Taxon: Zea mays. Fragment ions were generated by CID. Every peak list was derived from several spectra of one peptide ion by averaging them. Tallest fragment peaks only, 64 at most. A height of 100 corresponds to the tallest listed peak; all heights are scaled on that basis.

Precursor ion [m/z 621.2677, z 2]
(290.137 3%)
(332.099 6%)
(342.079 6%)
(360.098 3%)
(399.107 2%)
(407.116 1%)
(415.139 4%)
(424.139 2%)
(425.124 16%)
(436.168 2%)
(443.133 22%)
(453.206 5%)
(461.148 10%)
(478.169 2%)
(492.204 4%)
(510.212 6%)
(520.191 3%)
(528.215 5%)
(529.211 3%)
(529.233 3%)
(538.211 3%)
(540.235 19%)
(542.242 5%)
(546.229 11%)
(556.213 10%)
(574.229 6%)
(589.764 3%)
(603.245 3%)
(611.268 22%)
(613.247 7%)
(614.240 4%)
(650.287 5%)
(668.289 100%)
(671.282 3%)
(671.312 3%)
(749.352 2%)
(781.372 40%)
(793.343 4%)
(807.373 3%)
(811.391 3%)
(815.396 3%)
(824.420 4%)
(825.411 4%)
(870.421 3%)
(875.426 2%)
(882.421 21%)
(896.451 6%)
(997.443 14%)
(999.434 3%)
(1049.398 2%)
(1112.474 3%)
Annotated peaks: 290.137 (y2+), 453.206 (y3+), 540.235 (y4+), 611.268 (y5+), 668.289 (y6+), 781.372 (y7+), 882.421 (y8+), 997.443 (y9+), 1112.474 (y10+), 360.098 (b3+), 461.148 (b4+), 574.229 (b5+), 436.168 (y3-NH3+), 650.287 (y6-H2O+), 443.133 (b4-H2O+), 556.213 (b5-H2O+), 613.247 (b6-H2O+), 1049.398 (b10-H2O+), 332.099 (a3+), 546.229 (a5+), 614.240 (b6-H2O+ M+1)
Peptide call: EN(+0.98)DTLGASYDR
Certainty: 0.99
Alternatives: none
Mods: deamidation on N2
Formula: C50H76N14O23
Matched intensity: 73%
Residues whose order the peaks leave open: D10-R11